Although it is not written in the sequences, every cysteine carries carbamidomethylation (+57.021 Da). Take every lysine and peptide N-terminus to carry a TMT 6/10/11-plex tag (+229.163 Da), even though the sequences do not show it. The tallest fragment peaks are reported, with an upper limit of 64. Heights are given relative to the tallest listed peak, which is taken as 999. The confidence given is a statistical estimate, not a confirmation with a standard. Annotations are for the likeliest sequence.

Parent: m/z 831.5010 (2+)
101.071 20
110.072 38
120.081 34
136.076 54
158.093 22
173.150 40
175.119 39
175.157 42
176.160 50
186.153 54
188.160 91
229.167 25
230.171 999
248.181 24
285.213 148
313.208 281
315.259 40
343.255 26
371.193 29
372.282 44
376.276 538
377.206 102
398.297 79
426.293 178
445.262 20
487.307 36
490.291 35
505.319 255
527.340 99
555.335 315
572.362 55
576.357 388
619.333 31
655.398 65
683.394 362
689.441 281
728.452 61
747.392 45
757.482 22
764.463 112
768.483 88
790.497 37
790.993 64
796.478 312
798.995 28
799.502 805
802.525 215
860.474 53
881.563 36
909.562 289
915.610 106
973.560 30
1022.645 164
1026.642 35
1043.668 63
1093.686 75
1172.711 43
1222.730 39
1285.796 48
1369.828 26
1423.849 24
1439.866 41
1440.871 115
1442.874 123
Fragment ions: {"y1": 376.276, "y2": 505.319, "y3": 576.357, "y4": 689.441, "y5": 802.525, "y6": 915.610, "y7": 1043.668, "y8": 1172.711, "y9": 1285.796, "b1": 377.206, "b2": 490.291, "b3": 619.333, "b4": 747.392, "b5": 860.474, "b6": 973.560, "y2-H2O": 487.307, "y7-NH3": 1026.642, "b2-CH4SO": 426.293, "b3-CH4SO": 555.335, "b4-CH4SO": 683.394, "b5-CH4SO": 796.478, "b6-CH4SO": 909.562, "b7-CH4SO": 1022.645, "b8-CH4SO": 1093.686, "b9-CH4SO": 1222.730, "parent-CH4SO^2": 799.502, "internal LEQ": 371.193, "immonium Q": 101.071, "intact tag": 230.171}
Interpretation: M[+15.9949]LEQLLLAEK
Reliability: 0.99
Modifications: oxidation on M1 | Error: +2.1 ppm | Cleavages seen: 9 of 9 | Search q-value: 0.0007 | Protein match: Filamin-A-interacting protein 1 (Filip1, Q9CS72) | Protein positions: 165-174 | Species: Mus musculus

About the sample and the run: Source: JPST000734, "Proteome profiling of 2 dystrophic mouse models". The material is from Mus musculus. The proteins had been digested by trypsin. Instrument: Q Exactive, HCD.